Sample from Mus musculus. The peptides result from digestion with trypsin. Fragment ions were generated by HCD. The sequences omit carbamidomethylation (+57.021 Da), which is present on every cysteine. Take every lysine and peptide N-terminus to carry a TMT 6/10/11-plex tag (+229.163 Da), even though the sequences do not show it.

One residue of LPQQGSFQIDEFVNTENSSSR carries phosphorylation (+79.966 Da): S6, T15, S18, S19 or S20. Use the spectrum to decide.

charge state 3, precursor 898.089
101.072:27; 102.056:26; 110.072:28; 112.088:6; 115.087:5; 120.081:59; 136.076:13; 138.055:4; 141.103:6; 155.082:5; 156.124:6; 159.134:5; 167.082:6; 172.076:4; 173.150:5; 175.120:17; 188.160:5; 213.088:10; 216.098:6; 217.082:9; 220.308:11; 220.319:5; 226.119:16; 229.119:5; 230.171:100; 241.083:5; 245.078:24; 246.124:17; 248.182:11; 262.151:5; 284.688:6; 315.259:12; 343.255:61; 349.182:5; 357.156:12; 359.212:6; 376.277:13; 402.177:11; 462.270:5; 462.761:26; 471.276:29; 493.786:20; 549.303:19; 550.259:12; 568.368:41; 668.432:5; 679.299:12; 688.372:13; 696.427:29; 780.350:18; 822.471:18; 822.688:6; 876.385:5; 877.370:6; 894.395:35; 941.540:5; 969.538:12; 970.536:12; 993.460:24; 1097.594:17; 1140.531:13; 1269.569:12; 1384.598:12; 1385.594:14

Assigned site S6: LPQQGS(+79.97)FQIDEFVNTENSSSR. When tested against y7 at 780.350, y8 at 894.395 and y9 at 993.460, the placement at S6 holds and the placement at T15 does not. For y7 at 780.350, y8 at 894.395 and y9 at 993.460, S6 gives a match and placement on S18 gives none. It is S6, and not S19, that fits y7 at 780.350, y8 at 894.395 and y9 at 993.460.

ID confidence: 99%
Annotation: 101.07: immonium Q; 102.06: immonium E; 112.09: immonium R-NH3; 120.08: immonium F; 175.12: y1; 216.10: int. NT; 217.08: int. DE-CO; 226.12: int. PQ; 229.12: int. ID; 230.17: tag ion; 245.08: int. DE; 262.15: y2; 315.26: a1; 343.26: b1; 349.18: y3; 550.26: y5; 568.37: b3; 668.43: a4; 679.30: y6; 696.43: b4; 780.35: y7; 822.47: b6-H3PO4; 876.39: y8-H2O; 877.37: y8-NH3; 894.40: y8; 969.54: b7-H3PO4; 970.54: b7-H3PO4 iso1; 993.46: y9; 1097.59: b8-H3PO4; 1140.53: y10; 1269.57: y11; 1384.60: y12; 1385.59: y12 iso1